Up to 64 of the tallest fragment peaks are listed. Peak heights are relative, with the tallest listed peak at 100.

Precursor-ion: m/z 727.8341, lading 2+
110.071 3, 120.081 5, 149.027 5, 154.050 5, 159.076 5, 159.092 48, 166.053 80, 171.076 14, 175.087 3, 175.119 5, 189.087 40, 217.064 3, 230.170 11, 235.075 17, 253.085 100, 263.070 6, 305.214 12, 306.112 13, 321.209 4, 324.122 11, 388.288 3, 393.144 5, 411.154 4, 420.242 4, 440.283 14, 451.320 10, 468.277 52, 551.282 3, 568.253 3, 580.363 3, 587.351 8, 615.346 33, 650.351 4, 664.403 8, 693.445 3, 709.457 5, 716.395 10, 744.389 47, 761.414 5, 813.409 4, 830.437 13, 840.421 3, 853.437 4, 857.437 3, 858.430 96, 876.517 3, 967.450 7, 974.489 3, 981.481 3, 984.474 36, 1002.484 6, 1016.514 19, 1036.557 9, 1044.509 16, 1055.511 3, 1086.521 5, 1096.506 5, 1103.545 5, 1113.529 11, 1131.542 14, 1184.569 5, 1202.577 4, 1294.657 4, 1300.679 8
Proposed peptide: (tmtpro)-YFENWSASM(ox)
Probability: 99%
Also possible: n/a
Molecular formula: C60[13C]7H92N12[15N]2O20S
Error: +1.9 ppm
Share of listed intensity explained: 76%
Cleavages seen: 8 of 8
Peptide ends: one end was not made by the enzyme
Order not fixed by the main ion series: none
Assignments: 166.053 [y_1], 253.085 [y_2], 324.122 [y_3], 411.154 [y_4], 468.277 [b_1], 615.346 [b_2], 744.389 [b_3], 858.430 [b_4], 1044.509 [b_5], 1131.542 [b_6], 1202.577 [b_7], 189.087 [y_2-CH4SO], 235.075 [y_2-H2O], 306.112 [y_3-H2O], 393.144 [y_4-H2O], 840.421 [b_4-H2O], 1113.529 [b_6-H2O], 1184.569 [b_7-H2O], 440.283 [a_1], 587.351 [a_2], 716.395 [a_3], 830.437 [a_4], 1016.514 [a_5], 1103.545 [a_6], 159.076 [internal SA], 120.081 [imm F], 159.092 [imm W], 305.214 [intact tag]

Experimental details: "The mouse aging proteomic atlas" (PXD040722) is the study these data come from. Organism(s): Mus musculus. The sample: strain: C57BL/6J; genotype: wild type; mixed in run: ages 6, 15, 24 and 30 months. Proteolytic enzyme: trypsin. Acquisition was done on Orbitrap Fusion Lumos.